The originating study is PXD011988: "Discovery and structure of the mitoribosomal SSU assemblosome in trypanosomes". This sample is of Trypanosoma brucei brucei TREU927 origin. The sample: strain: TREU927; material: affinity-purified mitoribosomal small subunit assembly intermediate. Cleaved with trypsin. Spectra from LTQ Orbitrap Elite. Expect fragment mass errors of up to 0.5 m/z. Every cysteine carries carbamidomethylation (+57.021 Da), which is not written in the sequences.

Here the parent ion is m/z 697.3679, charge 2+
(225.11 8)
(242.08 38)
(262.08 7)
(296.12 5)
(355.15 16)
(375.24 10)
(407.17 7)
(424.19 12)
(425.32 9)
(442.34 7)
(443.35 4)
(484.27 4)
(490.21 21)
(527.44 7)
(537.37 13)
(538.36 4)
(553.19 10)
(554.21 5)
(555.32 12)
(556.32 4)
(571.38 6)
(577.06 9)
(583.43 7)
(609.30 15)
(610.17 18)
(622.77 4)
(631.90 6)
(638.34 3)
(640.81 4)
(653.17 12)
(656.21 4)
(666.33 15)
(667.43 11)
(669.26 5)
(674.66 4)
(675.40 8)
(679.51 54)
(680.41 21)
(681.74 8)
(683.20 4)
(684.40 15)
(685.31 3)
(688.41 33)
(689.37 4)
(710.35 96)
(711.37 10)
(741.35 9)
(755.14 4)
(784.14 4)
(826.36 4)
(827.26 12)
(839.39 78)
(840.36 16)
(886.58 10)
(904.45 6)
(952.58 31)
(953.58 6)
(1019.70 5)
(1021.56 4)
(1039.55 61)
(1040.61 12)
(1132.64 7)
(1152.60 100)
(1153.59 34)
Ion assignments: 262.08 = y2, 375.24 = y3, 490.21 = y4, 653.17 = y5, 710.35 = y6, 839.39 = y7, 952.58 = y8, 1039.55 = y9, 1152.60 = y10, 577.06 = y10++, 640.81 = y11++, 242.08 = b2, 355.15 = b3, 442.34 = b4, 555.32 = b5, 684.40 = b6, 741.35 = b7, 904.45 = b8, 1019.70 = b9, 1132.64 = b10, 1021.56 = y9-H2O, 225.11 = b2-NH3, 424.19 = b4-H2O, 537.37 = b5-H2O, 666.33 = b6-H2O, 886.58 = b8-H2O, 527.44 = a5, 688.41 = precursor-H2O++, 556.32 = b5 isotope, 685.31 = b6 isotope, 711.37 = y6 isotope, 840.36 = y7 isotope, 953.58 = y8 isotope, 1040.61 = y9 isotope, 1153.59 = y10 isotope
Potential peptides:
* LQLSLEGYDISR	very high, 99%
Elemental formula: C61H100N16O21; Monoisotopic mass: 1392.7249 Da; Precursor mass error: -2.6 ppm; Backbone bonds with an ion: 10 of 11; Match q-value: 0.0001; From protein: Uncharacterized protein (Tb05.1P6.140, Q57ZS6); Taxon: Trypanosoma brucei; Stretches of unproven order: S11-R12